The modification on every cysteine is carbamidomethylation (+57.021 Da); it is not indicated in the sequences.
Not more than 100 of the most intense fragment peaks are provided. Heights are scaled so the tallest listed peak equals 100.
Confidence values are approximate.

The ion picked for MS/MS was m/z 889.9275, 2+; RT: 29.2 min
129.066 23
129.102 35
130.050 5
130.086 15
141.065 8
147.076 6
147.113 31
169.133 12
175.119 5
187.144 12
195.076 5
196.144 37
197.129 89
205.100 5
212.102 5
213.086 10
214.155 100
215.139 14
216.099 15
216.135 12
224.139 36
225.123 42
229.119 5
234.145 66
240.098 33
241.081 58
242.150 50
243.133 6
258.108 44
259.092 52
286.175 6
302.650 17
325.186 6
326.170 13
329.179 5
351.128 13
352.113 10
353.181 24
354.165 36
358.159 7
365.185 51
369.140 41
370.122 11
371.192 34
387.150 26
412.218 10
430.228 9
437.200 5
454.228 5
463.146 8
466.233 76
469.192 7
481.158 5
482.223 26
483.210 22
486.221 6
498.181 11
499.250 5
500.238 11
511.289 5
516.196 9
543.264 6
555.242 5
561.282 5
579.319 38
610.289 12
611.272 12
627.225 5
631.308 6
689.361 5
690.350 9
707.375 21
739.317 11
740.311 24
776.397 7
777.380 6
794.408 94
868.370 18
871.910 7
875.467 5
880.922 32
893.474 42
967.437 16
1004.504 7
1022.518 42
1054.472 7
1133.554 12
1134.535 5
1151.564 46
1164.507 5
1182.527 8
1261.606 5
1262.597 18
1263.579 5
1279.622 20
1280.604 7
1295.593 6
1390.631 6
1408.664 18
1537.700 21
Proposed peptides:
1) QLEEQEEVSQLTMSK (confident)
Modified residues: none
Formula: C73H123N19O30S
Monoisotopic mass: 1777.8404 Da
Precursor error: +0.0 ppm
Matched intensity: 84%
Backbone bonds with an ion: 13 of 14
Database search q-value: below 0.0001
From protein: Paramyosin (EmuJ_000763300, A0A068YCY6)
Peak labels: y1-H2O (129.102); y1-NH3 (130.086); y1 (147.113); internal-LT-CO (187.144); internal-LT-H2O (197.129); a2 (214.155); internal-LT (215.139); internal-SQ (216.099); y2-H2O (216.135); b2-H2O (224.139); b2-NH3 (225.123); internal-EV (229.119); y2 (234.145); internal-EQ-H2O (240.098); internal-EE-H2O (241.081); b2 (242.150); internal-LE (243.133); internal-EQ (258.108); internal-EE (259.092); internal-SQL (329.179); b3-H2O (353.181); b3-NH3 (354.165); internal-EEV (358.159); y3 (365.185); internal-EEQ-H2O (369.140); b3 (371.192); internal-EEQ (387.150); internal-SQLT (430.228); y4 (466.233); b4-H2O (482.223); b4-NH3 (483.210); internal-QEEV (486.221); b4 (500.238); internal-EEQE (516.196); y5 (579.319); b5-H2O (610.289); b5-NH3 (611.272); y11-H2O++ (631.308); y6-H2O (689.361); y6-NH3 (690.350); y6 (707.375); b6-NH3 (740.311); y7-H2O (776.397); y7-NH3 (777.380); y7 (794.408); b7-H2O (868.370); y8-H2O (875.467); parent-H2O++ (880.922); y8 (893.474); b8-H2O (967.437); y9-H2O (1004.504); y9 (1022.518); b9-H2O (1054.472); y10-H2O (1133.554); y10-NH3 (1134.535); y10 (1151.564); b10-H2O (1182.527); y11-H2O (1261.606); y11-NH3 (1262.597); y11 (1279.622); y12 (1408.664); y13 (1537.700)

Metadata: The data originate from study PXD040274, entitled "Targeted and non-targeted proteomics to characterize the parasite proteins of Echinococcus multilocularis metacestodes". The material is from Echinococcus multilocularis. Conditions of this sample: material: metacestode vesicle tissue; method: nanoLC C18, Q Exactive, data-dependent label-free. enzyme=trypsin. MS2 fragmentation method: HCD.